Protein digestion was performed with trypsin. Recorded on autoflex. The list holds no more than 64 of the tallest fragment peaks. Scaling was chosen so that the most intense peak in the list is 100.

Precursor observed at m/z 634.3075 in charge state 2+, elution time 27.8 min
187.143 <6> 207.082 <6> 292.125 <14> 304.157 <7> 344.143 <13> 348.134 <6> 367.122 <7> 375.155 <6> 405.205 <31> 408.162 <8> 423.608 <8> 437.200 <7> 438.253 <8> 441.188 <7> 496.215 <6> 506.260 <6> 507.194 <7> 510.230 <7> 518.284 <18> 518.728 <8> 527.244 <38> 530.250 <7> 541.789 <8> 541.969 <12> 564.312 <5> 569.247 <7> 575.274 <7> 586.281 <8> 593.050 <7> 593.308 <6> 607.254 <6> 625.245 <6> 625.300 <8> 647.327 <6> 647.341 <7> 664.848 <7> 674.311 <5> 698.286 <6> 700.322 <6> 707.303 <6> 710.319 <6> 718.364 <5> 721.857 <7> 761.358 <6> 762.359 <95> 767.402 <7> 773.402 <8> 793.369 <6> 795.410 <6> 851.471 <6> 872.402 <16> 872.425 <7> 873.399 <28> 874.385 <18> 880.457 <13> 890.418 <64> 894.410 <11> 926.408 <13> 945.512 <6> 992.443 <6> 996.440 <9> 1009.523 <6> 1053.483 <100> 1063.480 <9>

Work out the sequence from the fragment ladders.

The precursor sits at m/z 634.3075 with charge 2+, so the neutral mass is 1266.600 Da.

y ions read from the C-terminal end; the starting point is water plus a proton (19.018):
y2 304.157: +285.139 = possibly E + R, or V + W (order not shown)
y3 405.205: +101.048 = T
y4 518.284: +113.079 = L/I
y5 647.341: +129.057 = E
y6 762.359: +115.018 = D
y7 890.418: +128.059 = Q
y8 1053.483: +163.065 = Y
Gap from the last y ion to MH+: 214.12 = possibly L/I + T (order not shown)

Putting the steps together: <214.12>YQDELT<285.139>. This is not a full sequence. Leu and Ile weigh the same, so both are written L.

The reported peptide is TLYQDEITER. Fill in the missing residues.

- TL: calculated 214.132, observed 214.12
- ER: calculated 285.144, observed 285.139
Peptide mass: 1266.609 Da (calculated).

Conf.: 99%
Explained peaks: 187.143 (a2), 292.125 (YQ internal), 304.157 (y2), 405.205 (y3), 437.200 (y7-NH3++), 506.260 (b4), 518.284 (y4), 518.728 (y8-NH3++), 527.244 (y8++), 575.274 (y9-NH3++), 625.300 (p-H2O++), 647.341 (y5), 762.359 (y6), 872.402 (y7-H2O), 873.399 (y7-NH3), 890.418 (y7), 1053.483 (y8)